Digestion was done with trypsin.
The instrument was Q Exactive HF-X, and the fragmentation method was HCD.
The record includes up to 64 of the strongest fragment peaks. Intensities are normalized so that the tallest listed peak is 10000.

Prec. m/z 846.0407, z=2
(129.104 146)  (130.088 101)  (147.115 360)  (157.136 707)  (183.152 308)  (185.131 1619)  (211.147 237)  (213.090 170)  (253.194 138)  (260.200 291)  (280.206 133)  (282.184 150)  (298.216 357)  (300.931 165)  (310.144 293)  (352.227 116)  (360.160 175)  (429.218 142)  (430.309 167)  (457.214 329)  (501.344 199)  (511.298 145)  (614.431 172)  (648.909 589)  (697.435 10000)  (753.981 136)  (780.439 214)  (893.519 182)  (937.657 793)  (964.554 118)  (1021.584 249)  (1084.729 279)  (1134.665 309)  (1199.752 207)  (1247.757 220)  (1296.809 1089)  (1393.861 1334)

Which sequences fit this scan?
AILPPDFPLIIAGLLK
ID confidence: very strong, 99%
Competing matches: none in contention

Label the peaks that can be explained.
129.104 -> y1-H2O | 130.088 -> y1-NH3 | 147.115 -> y1 | 157.136 -> a2 | 183.152 -> int(LP-CO) | 185.131 -> b2 | 211.147 -> int(LP) | 213.090 -> int(PD) | 260.200 -> y2 | 280.206 -> b3-H2O | 298.216 -> b3 | 310.144 -> int(PPD) | 360.160 -> int(PDF) | 430.309 -> y4 | 457.214 -> int(PPDF) | 501.344 -> y5 | 614.431 -> y6 | 648.909 -> y12^2 | 697.435 -> y13^2 | 753.981 -> y14^2 | 937.657 -> y9 | 964.554 -> b9 | 1084.729 -> y10 | 1199.752 -> y11 | 1296.809 -> y12 | 1393.861 -> y13

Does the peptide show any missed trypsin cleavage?
Zero.

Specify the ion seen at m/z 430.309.
m/z 430.309 is assigned as y4, that is, the last 4 residues (GLLK), charge 1+.

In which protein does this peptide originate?
NADH-dependent flavin oxidoreductase (C122C_0275, A0A9Q3SXV0, Leuconostoc gasicomitatum), residues 286 to 301.

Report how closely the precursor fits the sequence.
Error in ppm: +13.9 (calculated m/z 846.0289).